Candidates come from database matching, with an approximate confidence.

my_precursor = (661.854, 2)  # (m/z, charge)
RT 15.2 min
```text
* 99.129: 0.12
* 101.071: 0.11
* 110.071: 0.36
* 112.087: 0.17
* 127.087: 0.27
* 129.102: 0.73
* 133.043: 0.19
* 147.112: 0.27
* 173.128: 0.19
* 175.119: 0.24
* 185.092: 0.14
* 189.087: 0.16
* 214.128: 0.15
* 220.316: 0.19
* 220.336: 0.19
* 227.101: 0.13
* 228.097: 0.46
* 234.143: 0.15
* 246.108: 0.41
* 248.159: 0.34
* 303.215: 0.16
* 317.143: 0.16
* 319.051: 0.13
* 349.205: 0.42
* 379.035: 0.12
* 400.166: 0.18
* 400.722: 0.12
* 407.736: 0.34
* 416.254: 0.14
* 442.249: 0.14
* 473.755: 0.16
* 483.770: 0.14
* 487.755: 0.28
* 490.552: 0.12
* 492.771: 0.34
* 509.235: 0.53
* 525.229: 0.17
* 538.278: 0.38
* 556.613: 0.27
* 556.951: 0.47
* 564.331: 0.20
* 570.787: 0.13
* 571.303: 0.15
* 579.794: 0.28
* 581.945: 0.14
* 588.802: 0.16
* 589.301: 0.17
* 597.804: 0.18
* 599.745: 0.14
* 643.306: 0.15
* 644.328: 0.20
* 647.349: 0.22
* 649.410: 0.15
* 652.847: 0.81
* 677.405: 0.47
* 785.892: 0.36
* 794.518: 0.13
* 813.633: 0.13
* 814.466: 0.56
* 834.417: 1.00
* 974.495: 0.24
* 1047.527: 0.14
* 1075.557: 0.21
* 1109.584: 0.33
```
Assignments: 110.071 (imm(H)), 112.087 (imm(R-NH3)), 129.102 (y1-H2O+), 133.043 (imm(C(cam))), 147.112 (y1+), 214.128 (b1+), 248.159 (y2+), 349.205 (y3+), 407.736 (b7++), 487.755 (b8++), 509.235 (y4+), 538.278 (b9++), 564.331 (b5+), 579.794 (b10-H2O++), 588.802 (b10++), 589.301 (b10++ isotope), 649.410 (a6+), 652.847 (p-H2O++), 677.405 (b6+), 814.466 (b7+), 974.495 (b8+), 1075.557 (b9+), 1109.584 (y10+)
Candidate: [Carbamidomethyl]-RPPGVLHC[Carbamidomethyl]TTK
Estimated probability: 85%
Chemical formula: C56H95N19O16S; Cleavages seen: 7 of 10; Organism: Homo sapiens; Neutral mass: 1321.693 Da; Stretches of unproven order: P2-V5

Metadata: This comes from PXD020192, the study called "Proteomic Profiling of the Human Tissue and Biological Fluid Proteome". The analysed material came from Homo sapiens. Sample details: material: frontal cortex; clinical group: normal. Proteins were proteolysed with trypsin. These are HCD spectra acquired on Q Exactive HF.